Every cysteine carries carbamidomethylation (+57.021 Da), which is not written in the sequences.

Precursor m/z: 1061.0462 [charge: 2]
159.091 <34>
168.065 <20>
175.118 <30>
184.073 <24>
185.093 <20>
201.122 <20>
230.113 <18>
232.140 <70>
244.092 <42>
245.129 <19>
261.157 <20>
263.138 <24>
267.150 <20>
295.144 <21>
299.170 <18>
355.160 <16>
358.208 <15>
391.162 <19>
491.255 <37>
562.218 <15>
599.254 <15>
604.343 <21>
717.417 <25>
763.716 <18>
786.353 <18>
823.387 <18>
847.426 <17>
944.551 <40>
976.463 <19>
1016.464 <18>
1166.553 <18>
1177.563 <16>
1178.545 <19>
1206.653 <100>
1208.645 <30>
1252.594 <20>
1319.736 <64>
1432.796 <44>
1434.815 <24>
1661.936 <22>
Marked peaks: 175.118: y1 +R, 491.255: y4 +TQS, 604.343: y5 +L, 717.417: y6 +L, 944.551: y8 +NI, 1206.653: y10 +FD, 1319.736: y11 +L, 1432.796: y12 +L, 1661.936: y14 +TQ, 244.092: b2 +DQ, 245.129: y2-NH3, 230.113: internal TQ, 261.157: internal LF
Call: DQSETQLLFDNILLTQSR [99%]
Mods: none
Error: +1.4 ppm
Intensity explained: 45%
Bonds covered: 10 of 17
Neutral mass: 2120.078 Da

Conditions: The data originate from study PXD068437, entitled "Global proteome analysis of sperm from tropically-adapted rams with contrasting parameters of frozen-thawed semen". Sample species: Ovis aries. Experimental condition: strain: hair sheep. The digest was prepared with trypsin. Mass spectrometer used: Q Exactive Plus.